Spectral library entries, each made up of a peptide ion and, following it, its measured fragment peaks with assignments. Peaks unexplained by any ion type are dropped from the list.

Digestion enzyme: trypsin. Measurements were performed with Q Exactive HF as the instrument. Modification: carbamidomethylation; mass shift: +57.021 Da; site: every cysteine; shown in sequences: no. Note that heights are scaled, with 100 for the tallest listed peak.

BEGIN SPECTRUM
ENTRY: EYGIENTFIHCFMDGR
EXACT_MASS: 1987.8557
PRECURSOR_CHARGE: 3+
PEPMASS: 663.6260
Ion m/z	rel. int.	Annotation
143.118	75	int. GI-CO
158.092	10	y1-NH3
171.112	28	int. GI
175.119	31	y1
215.139	12	int. IE-CO
216.097	18	int. NT
221.128	9	int. TF-CO
226.082	11	int. EN-H2O
232.140	100	y2
243.133	6	int. IE
244.092	12	int. EN
249.121	11	int. TF
265.118	75	a2
275.102	51	b2-H2O
327.129	31	int. ENT-H2O
345.142	14	int. ENT
350.133	14	b3
461.686	41	y7^2
478.210	11	y4
518.226	6	y8^2
591.767	10	y9^2
625.270	25	y5
642.283	14	y10^2
699.307	10	y11^2
754.823	13	y12-H2O^2
763.826	13	y12^2
785.304	63	y6
922.365	96	y7
1035.442	39	y8
1182.513	16	y9
END SPECTRUM
Probability: 0.99